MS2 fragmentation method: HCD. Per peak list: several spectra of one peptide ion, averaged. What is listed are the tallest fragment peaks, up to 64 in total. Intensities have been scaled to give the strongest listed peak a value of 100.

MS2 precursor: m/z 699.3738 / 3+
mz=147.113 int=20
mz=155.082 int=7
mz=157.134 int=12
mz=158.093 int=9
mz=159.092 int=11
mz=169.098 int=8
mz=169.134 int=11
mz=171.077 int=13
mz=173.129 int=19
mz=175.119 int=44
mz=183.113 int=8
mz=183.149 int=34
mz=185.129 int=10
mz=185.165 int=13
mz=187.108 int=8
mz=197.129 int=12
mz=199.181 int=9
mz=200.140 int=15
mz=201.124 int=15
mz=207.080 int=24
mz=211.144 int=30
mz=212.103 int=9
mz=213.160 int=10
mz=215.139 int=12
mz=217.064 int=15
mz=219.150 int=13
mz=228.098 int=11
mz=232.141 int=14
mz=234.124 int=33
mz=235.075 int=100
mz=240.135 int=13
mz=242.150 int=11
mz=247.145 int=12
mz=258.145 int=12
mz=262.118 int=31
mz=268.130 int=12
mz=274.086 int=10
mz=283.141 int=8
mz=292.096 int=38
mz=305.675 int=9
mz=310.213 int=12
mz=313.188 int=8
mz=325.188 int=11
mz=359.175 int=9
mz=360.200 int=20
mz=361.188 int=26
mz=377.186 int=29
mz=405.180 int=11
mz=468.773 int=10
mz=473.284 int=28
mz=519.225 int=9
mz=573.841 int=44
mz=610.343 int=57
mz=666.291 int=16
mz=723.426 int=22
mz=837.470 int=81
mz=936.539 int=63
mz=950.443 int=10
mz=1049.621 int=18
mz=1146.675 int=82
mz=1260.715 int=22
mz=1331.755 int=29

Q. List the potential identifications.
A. M(+15.99)SGINFVANPLVNIHLQGR
Match probability: 99%

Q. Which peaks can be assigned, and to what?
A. 175.119: y1; 232.141: y2; 360.200: y3; 473.284: y4; 610.343: y5; 305.675: y5++; 723.426: y6; 837.470: y7; 936.539: y8; 468.773: y8++; 1049.621: y9; 1146.675: y10; 573.841: y10++; 1260.715: y11; 1331.755: y12; 235.075: b2; 292.096: b3; 405.180: b4; 519.225: b5; 666.291: b6; 950.443: b9; 158.093: y1-NH3; 171.077: b2-CH4SO; 217.064: b2-H2O; 228.098: b3-CH4SO; 274.086: b3-H2O; 207.080: a2; 377.186: a4; 183.149: internal PL-CO; 185.165: internal LV-CO; 211.144: internal PL; 212.103: internal NP; 213.160: internal LV; 219.150: internal FV-CO; 234.124: internal NF-CO; 240.135: internal SGI-H2O; 242.150: internal LQ; 247.145: internal FV; 258.145: internal SGI; 262.118: internal NF; 283.141: internal ANP; 310.213: internal PLV; 325.188: internal NPL; 361.188: internal NFV

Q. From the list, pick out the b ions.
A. b2, b3, b4, b5, b6 and b9.

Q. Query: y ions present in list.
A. y1, y2, y3, y4, y5, y6, y7, y8, y9, y10, y11 and y12.

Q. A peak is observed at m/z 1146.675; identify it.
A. The peak at m/z 1146.675 is y10: the last 10 residues (PLVNIHLQGR), charge 1+.